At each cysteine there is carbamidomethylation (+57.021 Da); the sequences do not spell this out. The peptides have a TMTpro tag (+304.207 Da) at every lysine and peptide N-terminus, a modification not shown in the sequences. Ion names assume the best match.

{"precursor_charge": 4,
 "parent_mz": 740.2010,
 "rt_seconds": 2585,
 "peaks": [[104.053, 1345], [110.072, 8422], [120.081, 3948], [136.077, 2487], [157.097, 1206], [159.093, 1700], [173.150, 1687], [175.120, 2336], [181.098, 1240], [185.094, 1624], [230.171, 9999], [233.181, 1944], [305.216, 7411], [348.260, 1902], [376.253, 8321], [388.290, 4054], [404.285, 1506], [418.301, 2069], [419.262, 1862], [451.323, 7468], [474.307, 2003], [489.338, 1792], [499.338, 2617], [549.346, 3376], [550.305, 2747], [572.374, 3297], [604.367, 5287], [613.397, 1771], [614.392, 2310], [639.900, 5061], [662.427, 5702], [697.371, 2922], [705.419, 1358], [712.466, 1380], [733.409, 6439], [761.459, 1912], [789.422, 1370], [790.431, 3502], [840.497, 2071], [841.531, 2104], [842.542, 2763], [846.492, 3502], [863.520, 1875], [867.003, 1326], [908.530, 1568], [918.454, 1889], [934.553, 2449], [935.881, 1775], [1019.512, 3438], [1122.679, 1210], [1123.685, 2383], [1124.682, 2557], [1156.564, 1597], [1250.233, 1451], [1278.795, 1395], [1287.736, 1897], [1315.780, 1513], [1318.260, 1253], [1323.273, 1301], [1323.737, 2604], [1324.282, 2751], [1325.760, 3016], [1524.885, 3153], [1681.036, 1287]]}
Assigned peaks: {"y1 +K": 451.32, "y3(2+) +NK": 499.34, "y5(2+) +LD": 613.40, "y9(2+)": 840.50, "b1 +A": 376.25, "b2 +L": 489.34, "b3 +D": 604.37, "b4 +E": 733.41, "b5 +I": 846.49, "b6 +K": 1278.80, "b6(2+)": 639.90, "b10(2+)": 867.00, "a1": 348.26, "whole tag": 305.22}
Likeliest peptide: ALDEIKPLEDLDNKK
Conf.: 99%
Elemental formula: C108[13C]28H229N23[15N]8O39; Precursor mass error: +5.3 ppm; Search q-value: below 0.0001; Source protein: Sodium channel protein (Scn2a, A0A0R5RP28); Residues: 1036-1050; Protein's organism: Mus musculus
Probable co-eluting peptide: IMLPTAMHTEAEDVSLR (3+), giving y1 175.12, y4 474.31, b3 662.43, y8 918.45, y10 1156.56

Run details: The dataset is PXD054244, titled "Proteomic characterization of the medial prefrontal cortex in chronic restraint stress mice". Sampled organism(s): Mus musculus. Experimental condition: material: medial prefrontal cortex. Proteins were subjected to digestion with trypsin. Spectrometer: Orbitrap Fusion Lumos.